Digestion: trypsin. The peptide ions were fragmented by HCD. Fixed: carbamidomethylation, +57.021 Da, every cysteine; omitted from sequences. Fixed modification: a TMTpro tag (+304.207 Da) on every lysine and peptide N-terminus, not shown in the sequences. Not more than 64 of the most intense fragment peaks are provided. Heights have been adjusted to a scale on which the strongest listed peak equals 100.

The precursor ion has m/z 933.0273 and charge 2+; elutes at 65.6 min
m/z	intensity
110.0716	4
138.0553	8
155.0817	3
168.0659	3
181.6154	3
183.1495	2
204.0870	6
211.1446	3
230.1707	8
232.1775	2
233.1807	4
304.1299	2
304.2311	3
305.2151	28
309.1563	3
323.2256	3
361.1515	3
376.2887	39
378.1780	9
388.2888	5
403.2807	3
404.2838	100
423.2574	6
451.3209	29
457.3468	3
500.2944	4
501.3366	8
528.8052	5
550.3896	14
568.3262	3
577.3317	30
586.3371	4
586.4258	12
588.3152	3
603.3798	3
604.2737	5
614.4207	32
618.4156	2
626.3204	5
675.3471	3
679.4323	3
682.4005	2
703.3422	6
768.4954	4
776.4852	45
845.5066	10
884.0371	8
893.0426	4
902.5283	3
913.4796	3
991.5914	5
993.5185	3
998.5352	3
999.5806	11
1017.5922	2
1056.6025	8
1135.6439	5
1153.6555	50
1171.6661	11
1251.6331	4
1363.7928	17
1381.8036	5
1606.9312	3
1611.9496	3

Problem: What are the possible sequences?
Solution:
  VPLPGPGS[+79.9663]PEVK: high

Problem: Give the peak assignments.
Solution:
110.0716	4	unassigned
138.0553	8	unassigned
155.0817	3	int. PG
168.0659	3	unassigned
181.6154	3	unassigned
183.1495	2	int. PL-CO
204.0870	6	unassigned
211.1446	3	int. PL
230.1707	8	unassigned
232.1775	2	unassigned
233.1807	4	unassigned
304.1299	2	unassigned
304.2311	3	unassigned
305.2151	28	tag ion
309.1563	3	int. PGPG
323.2256	3	unassigned
361.1515	3	unassigned
376.2887	39	a1
378.1780	9	unassigned
388.2888	5	unassigned
403.2807	3	unassigned
404.2838	100	b1
423.2574	6	unassigned
451.3209	29	y1
457.3468	3	unassigned
500.2944	4	y7-H3PO4 2+
501.3366	8	b2
528.8052	5	y8-H3PO4 2+
550.3896	14	y2
568.3262	3	unassigned
577.3317	30	y9-H3PO4 2+
586.3371	4	unassigned
586.4258	12	a3
588.3152	3	unassigned
603.3798	3	unassigned
604.2737	5	unassigned
614.4207	32	b3
618.4156	2	unassigned
626.3204	5	y9 2+
675.3471	3	unassigned
679.4323	3	y3
682.4005	2	y11-H3PO4 2+
703.3422	6	unassigned
768.4954	4	b5
776.4852	45	y4
845.5066	10	y5-H3PO4
884.0371	8	parent-H3PO4 2+
893.0426	4	unassigned
902.5283	3	y6-H3PO4
913.4796	3	unassigned
991.5914	5	b8-H3PO4
993.5185	3	unassigned
998.5352	3	unassigned
999.5806	11	y7-H3PO4
1017.5922	2	unassigned
1056.6025	8	y8-H3PO4
1135.6439	5	unassigned
1153.6555	50	y9-H3PO4
1171.6661	11	unassigned
1251.6331	4	y9
1363.7928	17	y11-H3PO4
1381.8036	5	unassigned
1606.9312	3	unassigned
1611.9496	3	unassigned

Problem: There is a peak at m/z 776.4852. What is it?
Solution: m/z: 776.4852 | Ion: y4 | Description: the last 4 residues (PEVK), charge 1+